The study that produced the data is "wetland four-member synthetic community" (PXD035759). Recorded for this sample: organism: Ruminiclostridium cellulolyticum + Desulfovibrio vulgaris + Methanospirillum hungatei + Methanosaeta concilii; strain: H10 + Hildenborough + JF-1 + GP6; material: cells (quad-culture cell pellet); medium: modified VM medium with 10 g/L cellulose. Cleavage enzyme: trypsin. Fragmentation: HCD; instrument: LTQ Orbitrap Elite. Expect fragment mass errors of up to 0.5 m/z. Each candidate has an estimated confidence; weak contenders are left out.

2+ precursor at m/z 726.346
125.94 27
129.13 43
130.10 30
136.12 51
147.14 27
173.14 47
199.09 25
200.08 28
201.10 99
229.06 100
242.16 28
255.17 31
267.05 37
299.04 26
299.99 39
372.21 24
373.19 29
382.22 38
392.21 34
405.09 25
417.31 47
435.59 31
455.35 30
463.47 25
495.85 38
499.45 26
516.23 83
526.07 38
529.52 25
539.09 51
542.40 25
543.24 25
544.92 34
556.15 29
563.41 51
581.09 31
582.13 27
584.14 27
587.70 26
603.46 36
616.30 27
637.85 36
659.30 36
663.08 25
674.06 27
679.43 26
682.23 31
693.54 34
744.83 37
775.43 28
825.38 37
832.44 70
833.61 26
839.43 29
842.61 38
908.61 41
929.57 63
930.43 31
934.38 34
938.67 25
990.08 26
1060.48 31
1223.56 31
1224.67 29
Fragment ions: 129.13 y1-H2O | 136.12 Y immonium | 147.14 y1 | 200.08 y2-H2O | 201.10 a2 | 229.06 b2 | 392.21 b3 | 417.31 y4 | 499.45 y5-NH3 | 516.23 y5 | 679.43 y6 | 842.61 y7 | 929.57 y8 | 930.43 y8 iso1 | 1060.48 y9 | 1223.56 y10 | 1224.67 y10 iso1
Peptide candidates:
#1 VEYMSYYVAQAK	99%
Chemical formula: C67H98N14O20S
Backbone bonds with an ion: 8 of 11
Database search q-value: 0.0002
Species: Ruminiclostridium cellulolyticum
Measured neutral mass: 1450.677 Da